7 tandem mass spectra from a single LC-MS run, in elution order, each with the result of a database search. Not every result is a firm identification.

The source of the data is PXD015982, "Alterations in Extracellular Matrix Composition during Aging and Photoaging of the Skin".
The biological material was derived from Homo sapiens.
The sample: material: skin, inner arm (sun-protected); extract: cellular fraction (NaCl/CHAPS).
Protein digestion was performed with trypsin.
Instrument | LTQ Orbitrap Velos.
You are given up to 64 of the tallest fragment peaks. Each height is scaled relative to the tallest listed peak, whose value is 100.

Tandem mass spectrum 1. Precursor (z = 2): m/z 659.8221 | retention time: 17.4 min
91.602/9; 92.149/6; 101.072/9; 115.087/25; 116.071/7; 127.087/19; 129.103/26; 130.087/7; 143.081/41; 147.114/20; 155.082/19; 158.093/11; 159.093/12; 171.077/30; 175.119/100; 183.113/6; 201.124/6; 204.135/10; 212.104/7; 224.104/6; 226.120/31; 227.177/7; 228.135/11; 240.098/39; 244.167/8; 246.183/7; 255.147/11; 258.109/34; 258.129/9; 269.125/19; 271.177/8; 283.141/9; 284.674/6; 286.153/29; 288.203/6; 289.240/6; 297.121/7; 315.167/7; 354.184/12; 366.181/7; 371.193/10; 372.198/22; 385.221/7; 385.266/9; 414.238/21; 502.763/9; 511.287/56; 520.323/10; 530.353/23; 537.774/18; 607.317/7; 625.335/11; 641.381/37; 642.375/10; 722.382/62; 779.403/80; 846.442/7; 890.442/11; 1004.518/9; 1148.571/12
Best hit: GP[Oxidation]SGPQGPGGPP[Oxidation]GPK - 0.70 or none of these - 0.30
Neutral mass: 1317.630 Da
Interpreted peaks: 779.403 -> y9; 722.382 -> y8; 511.287 -> y5; 143.081 -> a2; 240.098 -> b3-H2O; 258.109 -> b3; 226.120 -> PQ internal; 171.077 -> b2; 129.103 -> y1-H2O; 414.238 -> y4; 147.114 -> y1; 155.082 -> GP internal; 127.087 -> GP-CO internal; 269.125 -> GPGG internal; 1148.571 -> y13; 890.442 -> y10-NH3; 625.335 -> y7; 1004.518 -> y11; 283.141 -> GPQ internal; 502.763 -> y11^2+; 101.072 -> immonium Q; 244.167 -> y2; 130.087 -> y1-NH3; 212.104 -> GPG internal; 297.121 -> b4-H2O

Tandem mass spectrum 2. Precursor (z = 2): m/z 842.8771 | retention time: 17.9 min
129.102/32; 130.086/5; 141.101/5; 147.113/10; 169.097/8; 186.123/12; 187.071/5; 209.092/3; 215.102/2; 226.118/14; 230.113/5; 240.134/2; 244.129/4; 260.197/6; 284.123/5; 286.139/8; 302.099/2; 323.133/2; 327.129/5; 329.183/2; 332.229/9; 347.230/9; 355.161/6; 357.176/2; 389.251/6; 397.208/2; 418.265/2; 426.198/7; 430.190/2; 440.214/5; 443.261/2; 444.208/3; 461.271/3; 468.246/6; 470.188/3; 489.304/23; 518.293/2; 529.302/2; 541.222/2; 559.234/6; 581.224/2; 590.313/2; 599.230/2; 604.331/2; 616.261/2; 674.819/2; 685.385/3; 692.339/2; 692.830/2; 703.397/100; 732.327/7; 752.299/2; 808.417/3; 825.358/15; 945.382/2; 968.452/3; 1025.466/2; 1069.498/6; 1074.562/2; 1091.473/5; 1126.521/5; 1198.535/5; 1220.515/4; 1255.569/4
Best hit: ADDK[Carbamidomethyl]ETC[Carbamidomethyl]FAEEGKK - 0.35 or none of these - 0.65
Neutral mass: 1683.740 Da
Interpreted peaks: 129.102 -> y1-H2O; 147.113 -> y1; 332.229 -> y3; 1069.498 -> y9; 1198.535 -> y10; 187.071 -> b2; 130.086 -> y1-NH3; 968.452 -> y8; 470.188 -> b4-NH3; 808.417 -> y7; 461.271 -> y4; 443.261 -> y4-H2O; 599.230 -> b5-NH3; 616.261 -> b5; 302.099 -> b3; 590.313 -> y5; 692.339 -> y11^2+

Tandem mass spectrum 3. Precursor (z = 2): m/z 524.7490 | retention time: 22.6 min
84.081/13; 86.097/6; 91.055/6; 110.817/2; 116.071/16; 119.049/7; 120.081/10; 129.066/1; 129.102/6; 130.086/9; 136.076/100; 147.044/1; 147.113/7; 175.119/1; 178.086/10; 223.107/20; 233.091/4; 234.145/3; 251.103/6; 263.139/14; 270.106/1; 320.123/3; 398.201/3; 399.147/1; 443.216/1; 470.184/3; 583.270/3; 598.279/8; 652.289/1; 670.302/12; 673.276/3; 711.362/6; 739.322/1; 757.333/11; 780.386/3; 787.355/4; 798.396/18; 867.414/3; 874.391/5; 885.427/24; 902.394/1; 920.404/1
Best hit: YSSLAEAASK, carrying a sodium ion in place of a proton (+21.982 Da) at an undetermined site - 0.90
Neutral mass: 1047.483 Da
Interpreted peaks: 136.076 -> immonium Y; 885.427 -> y9; 223.107 -> a2; 798.396 -> y8; 84.081 -> immonium K-NH3; 130.086 -> y1-NH3; 598.279 -> y6; 147.113 -> y1; 86.097 -> immonium L/I; 129.102 -> y1-H2O; 251.103 -> b2; 711.362 -> y7; 874.391 -> a9; 233.091 -> b2-H2O; 867.414 -> y9-H2O; 320.123 -> b3-H2O; 780.386 -> y8-H2O; 673.276 -> b6; 234.145 -> y2; 902.394 -> b9; 443.216 -> y9^2+

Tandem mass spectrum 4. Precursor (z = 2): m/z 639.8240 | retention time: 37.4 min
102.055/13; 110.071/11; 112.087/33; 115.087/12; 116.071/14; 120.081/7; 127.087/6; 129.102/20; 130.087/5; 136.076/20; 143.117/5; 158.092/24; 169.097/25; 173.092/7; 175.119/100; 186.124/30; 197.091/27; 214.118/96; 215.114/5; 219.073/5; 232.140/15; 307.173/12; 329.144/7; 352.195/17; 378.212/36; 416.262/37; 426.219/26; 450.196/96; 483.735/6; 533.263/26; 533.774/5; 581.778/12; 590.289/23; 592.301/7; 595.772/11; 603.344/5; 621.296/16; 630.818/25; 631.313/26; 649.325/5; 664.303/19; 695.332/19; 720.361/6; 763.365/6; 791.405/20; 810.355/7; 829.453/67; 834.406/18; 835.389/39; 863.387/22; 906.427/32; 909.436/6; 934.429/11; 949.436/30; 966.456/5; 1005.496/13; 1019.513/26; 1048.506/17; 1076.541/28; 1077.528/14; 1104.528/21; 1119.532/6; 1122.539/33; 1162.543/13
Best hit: VNVDAVGGEALGR with a sodium ion in place of a proton (+21.982 Da) (unlocalised) - 0.90
Neutral mass: 1277.633 Da
Interpreted peaks: 175.119 -> y1; 214.118 -> b2; 450.196 -> b4; 829.453 -> y9; 835.389 -> a9; 416.262 -> y4; 112.087 -> immonium R-NH3; 906.427 -> a10; 186.124 -> a2; 949.436 -> y10-NH3; 197.091 -> b2-NH3; 533.263 -> y11^2+; 631.313 -> parent-NH3^2+; 630.818 -> parent-H2O^2+; 158.092 -> y1-NH3; 590.289 -> y12^2+; 863.387 -> b9; 1104.528 -> b12; 1048.506 -> y11-NH3; 232.140 -> y2; 1162.543 -> y12-NH3; 102.055 -> immonium E; 581.778 -> y12-NH3^2+; 934.429 -> b10; 483.735 -> y10^2+; 966.456 -> y10; 215.114 -> y2-NH3

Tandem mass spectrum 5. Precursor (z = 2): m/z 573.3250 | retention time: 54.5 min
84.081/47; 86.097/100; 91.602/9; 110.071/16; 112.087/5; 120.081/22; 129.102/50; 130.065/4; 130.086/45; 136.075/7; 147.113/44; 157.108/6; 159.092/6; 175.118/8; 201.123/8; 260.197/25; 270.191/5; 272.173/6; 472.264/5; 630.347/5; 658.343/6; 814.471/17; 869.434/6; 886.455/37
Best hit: RLW[Oxidation]WLDLK - 0.70 or none of these - 0.30
Neutral mass: 1144.635 Da
Interpreted peaks: 86.097 -> immonium L/I; 129.102 -> y1-H2O; 84.081 -> immonium K-NH3; 130.086 -> y1-NH3; 147.113 -> y1; 886.455 -> b6; 260.197 -> y2; 869.434 -> b6-NH3; 658.343 -> b4; 159.092 -> immonium W; 112.087 -> immonium R-NH3; 630.347 -> a4; 270.191 -> b2; 472.264 -> b3

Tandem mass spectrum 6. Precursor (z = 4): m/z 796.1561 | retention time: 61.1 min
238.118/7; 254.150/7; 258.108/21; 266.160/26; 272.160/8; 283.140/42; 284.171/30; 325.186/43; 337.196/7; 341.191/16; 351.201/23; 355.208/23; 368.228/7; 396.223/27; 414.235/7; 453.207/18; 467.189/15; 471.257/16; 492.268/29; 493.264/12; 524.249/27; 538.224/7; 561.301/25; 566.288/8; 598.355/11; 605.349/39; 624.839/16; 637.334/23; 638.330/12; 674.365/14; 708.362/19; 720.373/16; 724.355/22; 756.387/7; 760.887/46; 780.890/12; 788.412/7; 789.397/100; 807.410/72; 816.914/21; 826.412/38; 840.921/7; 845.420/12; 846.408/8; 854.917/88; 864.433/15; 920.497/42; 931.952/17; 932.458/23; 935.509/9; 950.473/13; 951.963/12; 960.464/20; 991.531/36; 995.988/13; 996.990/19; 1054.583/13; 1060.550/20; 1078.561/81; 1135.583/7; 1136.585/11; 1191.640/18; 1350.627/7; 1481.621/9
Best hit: no peptide assigned
Neutral mass: 3180.595 Da

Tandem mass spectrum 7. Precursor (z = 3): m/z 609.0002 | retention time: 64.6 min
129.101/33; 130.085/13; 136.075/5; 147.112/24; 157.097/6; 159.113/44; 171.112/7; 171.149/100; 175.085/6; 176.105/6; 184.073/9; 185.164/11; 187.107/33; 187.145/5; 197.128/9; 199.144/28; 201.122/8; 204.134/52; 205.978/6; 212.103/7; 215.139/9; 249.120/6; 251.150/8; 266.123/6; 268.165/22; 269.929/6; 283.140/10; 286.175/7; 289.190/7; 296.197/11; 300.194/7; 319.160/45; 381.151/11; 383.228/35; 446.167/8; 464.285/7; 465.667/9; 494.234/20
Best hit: VVGLSC[Carbamidomethyl]TLATGSTLFLGK isolated at M+1 - 0.70 or none of these - 0.30
Neutral mass: 1823.979 Da (M+1 peak)
Interpreted peaks: 171.149 -> a2; 204.134 -> y2; 159.113 -> y3^2+; 383.228 -> y7^2+; 129.101 -> y1-H2O; 187.107 -> y2-NH3; 199.144 -> b2; 147.112 -> y1; 268.165 -> TLA-H2O internal; 130.085 -> y1-NH3; 215.139 -> TL internal; 197.128 -> TL-H2O internal; 201.122 -> LS internal; 464.285 -> y4; 286.175 -> TLA internal; 171.112 -> GL internal; 300.194 -> y3-NH3; 289.190 -> y5^2+; 157.097 -> VG internal; 187.145 -> TL-CO internal